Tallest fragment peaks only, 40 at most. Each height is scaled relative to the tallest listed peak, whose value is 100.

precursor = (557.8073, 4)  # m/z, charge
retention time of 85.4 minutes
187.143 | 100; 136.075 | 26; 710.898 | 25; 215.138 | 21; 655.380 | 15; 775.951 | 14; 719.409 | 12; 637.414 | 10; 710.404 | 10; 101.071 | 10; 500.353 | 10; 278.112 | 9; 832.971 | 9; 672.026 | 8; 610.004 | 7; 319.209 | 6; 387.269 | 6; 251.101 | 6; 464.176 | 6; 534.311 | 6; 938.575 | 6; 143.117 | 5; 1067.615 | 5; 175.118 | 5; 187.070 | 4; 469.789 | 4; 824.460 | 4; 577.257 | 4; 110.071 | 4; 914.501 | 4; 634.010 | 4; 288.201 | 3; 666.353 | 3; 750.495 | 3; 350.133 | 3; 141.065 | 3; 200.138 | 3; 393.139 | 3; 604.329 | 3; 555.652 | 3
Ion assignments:
| m/z | ion |
|---|---|
| 175.118 | y1 |
| 288.201 | y2 |
| 387.269 | y3 |
| 500.353 | y4 |
| 637.414 | y5 |
| 319.209 | y5 2+ |
| 750.495 | y6 |
| 938.575 | y8 |
| 469.789 | y8 2+ |
| 1067.615 | y9 |
| 534.311 | y9 2+ |
| 655.380 | y10 2+ |
| 719.409 | y11 2+ |
| 775.951 | y12 2+ |
| 832.971 | y13 2+ |
| 555.652 | y13 3+ |
| 914.501 | y14 2+ |
| 610.004 | y14 3+ |
| 672.026 | y16 3+ |
| 215.138 | b2 |
| 710.404 | y11-H2O 2+ |
| 710.898 | y11-NH3 2+ |
| 824.460 | y13-NH3 2+ |
| 187.143 | a2 |
| 187.070 | internal-AD |
| 278.112 | internal-YN |
| 350.133 | internal-ADY |
| 393.139 | internal-DYN |
| 464.176 | internal-ADYN |
| 101.071 | immonium Q |
| 110.071 | immonium H |
| 136.075 | immonium Y |
Best hit: TLADYNIQK(gg)ESTLHLVLR
Match confidence: 50%
Other possibilities: TLADYNIQK(gg)ESTLHLVIR - 50%
The sequence fits with Ile and with Leu.

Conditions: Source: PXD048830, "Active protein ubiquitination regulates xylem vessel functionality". Species sampled: Arabidopsis thaliana. Urea lysis, filter-aided trypsin digestion, K-ε-GG immunoaffinity enrichment of ubiquitinated peptides, label-free; EASY-nLC 1200 C18 115 min gradient, Q Exactive Plus, data-dependent TOP15. The sample: material: seedling; treatment: dexamethasone (DEX); dose: 10 uM; time: 6 h; medium: Murashige and Skoog medium; extract: ubiquitin remnant (K-ε-GG) peptide immunoprecipitation. Protein cleavage by trypsin. Spectra from Q Exactive Plus, fragmentation method HCD.